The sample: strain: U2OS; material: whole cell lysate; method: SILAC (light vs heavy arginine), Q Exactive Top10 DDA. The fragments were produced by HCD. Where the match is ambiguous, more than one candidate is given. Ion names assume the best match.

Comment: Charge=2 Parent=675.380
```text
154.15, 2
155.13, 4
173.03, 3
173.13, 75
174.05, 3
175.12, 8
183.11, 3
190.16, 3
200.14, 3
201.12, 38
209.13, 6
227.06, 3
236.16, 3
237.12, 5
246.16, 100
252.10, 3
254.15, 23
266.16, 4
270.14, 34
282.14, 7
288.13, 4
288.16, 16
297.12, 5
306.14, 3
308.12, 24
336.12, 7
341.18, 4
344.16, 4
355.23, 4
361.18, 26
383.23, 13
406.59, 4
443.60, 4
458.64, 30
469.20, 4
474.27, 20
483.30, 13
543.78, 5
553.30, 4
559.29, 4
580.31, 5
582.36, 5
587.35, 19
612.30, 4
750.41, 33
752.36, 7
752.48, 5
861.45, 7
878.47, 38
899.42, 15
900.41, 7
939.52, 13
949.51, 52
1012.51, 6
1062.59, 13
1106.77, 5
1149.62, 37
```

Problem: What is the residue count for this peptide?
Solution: 12 residues long.

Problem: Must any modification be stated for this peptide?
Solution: Yes, it is modified: deamidation on N10.

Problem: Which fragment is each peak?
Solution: 175.12 = y1+; 246.16 = y2+; 361.18 = y3+; 474.27 = y4+; 587.35 = y5+; 750.41 = y6+; 878.47 = y7+; 949.51 = y8+; 1062.59 = y9+; 1149.62 = y10+; 201.12 = b2+; 288.16 = b3+; 344.16 = y3-NH3+; 861.45 = y7-NH3+; 183.11 = b2-H2O+; 270.14 = b3-H2O+; 383.23 = b4-H2O+; 173.13 = a2+

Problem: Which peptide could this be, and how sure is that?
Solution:
1. SISLAQYLIN(deam)AR: 0.90

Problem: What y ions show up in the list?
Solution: y1, y2, y3, y4, y5, y6, y7, y8, y9 and y10.

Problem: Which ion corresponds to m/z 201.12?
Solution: m/z 201.12 = b2+; the first 2 residues (SI), charge 1+.

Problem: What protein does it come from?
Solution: Poly(rC)-binding protein 1 (PCBP1, Q15365), residues 335 to 346.

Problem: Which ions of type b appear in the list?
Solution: b2 and b3.